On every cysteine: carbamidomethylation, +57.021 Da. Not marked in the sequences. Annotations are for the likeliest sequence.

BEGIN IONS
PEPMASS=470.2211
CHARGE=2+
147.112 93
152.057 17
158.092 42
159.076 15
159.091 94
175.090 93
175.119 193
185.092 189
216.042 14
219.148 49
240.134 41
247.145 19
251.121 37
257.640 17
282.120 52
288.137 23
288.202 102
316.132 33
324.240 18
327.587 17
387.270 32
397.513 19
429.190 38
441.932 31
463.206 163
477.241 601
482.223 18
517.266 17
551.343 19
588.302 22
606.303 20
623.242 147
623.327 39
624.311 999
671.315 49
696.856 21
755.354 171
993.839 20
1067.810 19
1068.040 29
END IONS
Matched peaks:
y5: 624.311
y4: 477.241
y1: 175.119
b2: 185.092
y6: 755.354
b4: 463.206
y1-NH3: 158.092
b3: 316.132
a3: 288.137
y5-H2O: 606.303
Match: [Acetyl]-AAMFSNTR (confident, 99%)
Mods: acetylation on the N-terminus
Formula: C39H62N12O13S
Matched intensity: 67%
Bonds covered: 4 of 7
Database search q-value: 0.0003
Source protein: Proteasomal ubiquitin receptor ADRM1 homolog (rpn-13, Q09289)
Residues: 2-9
Species: Caenorhabditis elegans
Order taken from the database: A1-A2, S5-T7

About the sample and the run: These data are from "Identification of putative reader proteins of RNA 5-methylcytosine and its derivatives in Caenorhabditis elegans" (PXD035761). In terms of species, the sample is from Caenorhabditis elegans. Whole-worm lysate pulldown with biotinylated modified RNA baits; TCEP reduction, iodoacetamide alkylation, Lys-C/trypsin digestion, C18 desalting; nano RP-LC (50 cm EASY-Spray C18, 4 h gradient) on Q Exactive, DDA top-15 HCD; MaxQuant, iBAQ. Sample details: material: whole worm lysate, RNA bait pulldown; time: gravid adult; medium: NGM plates with E. coli HB101. The sample was digested using trypsin. Data were collected on Q Exactive. Charge deconvolution was applied to those fragments whose charge was readable.